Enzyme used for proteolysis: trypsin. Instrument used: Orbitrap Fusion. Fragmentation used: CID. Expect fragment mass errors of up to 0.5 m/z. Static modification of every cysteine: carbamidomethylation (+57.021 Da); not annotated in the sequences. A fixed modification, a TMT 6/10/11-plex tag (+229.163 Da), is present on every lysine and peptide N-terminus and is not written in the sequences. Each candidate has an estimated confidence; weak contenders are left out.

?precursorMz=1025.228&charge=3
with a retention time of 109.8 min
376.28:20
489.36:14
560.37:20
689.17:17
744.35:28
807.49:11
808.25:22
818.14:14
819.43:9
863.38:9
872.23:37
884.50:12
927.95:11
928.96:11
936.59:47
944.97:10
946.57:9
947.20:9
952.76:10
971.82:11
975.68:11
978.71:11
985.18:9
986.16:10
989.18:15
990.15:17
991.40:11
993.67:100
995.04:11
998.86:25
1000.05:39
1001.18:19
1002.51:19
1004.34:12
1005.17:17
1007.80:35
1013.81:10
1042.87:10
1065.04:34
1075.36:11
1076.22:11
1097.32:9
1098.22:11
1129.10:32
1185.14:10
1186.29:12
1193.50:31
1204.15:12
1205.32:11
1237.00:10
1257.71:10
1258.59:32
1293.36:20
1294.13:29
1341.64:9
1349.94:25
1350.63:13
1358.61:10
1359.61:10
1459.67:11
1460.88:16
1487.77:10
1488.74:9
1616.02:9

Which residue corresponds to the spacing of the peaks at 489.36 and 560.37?
The step is 71.01; alanine (A) has residue mass 71.04 and matches it.

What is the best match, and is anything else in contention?
1) LKEAEESLQQQQQEQEEALK - 99%

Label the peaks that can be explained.
y1+	376.28
y2+	489.36
y3+	560.37
y4+	689.17
y5+	818.14
y6+	946.57
y7+	1075.36
y10+	1459.67
b8+	1358.61
b10++	808.25
b11++	872.23
b13++	1000.05
b14++	1065.04
b16++	1193.50
b17++	1257.71
b18++	1293.36
b19++	1349.94
b8-NH3+	1341.64
b8+ iso1	1359.61

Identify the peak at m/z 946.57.
You are looking at y6+ at m/z 946.57, which corresponds to the last 6 residues (QEEALK), charge 1+.